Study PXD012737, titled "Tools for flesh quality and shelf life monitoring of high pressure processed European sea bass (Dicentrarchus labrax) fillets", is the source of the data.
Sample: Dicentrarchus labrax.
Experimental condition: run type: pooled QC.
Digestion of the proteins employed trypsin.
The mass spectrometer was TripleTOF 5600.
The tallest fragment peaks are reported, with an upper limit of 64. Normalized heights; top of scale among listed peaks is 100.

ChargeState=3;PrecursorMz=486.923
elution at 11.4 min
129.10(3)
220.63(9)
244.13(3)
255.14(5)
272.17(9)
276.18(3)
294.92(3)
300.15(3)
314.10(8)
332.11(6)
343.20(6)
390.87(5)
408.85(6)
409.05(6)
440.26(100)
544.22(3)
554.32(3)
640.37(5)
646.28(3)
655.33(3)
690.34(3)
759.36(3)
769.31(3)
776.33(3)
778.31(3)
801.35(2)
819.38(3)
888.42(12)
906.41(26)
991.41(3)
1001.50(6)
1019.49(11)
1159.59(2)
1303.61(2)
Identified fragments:
220.63 → y4^2
255.14 → y2-NH3
272.17 → y2
300.15 → internal GEI
332.11 → internal DES
343.20 → y3
440.26 → y4
640.37 → y6
690.34 → b6
819.38 → b7
888.42 → b8-H2O
906.41 → b8
1001.50 → b9-H2O
1019.49 → b9
Best hit: FKGEIDESLPAPR
Match probability: 99%
Modifications: none
Elemental formula: C65H103N17O21
Monoisotopic mass: 1457.7514 Da
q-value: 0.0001
Order not shown by the fragments: F1-D6, P12-R13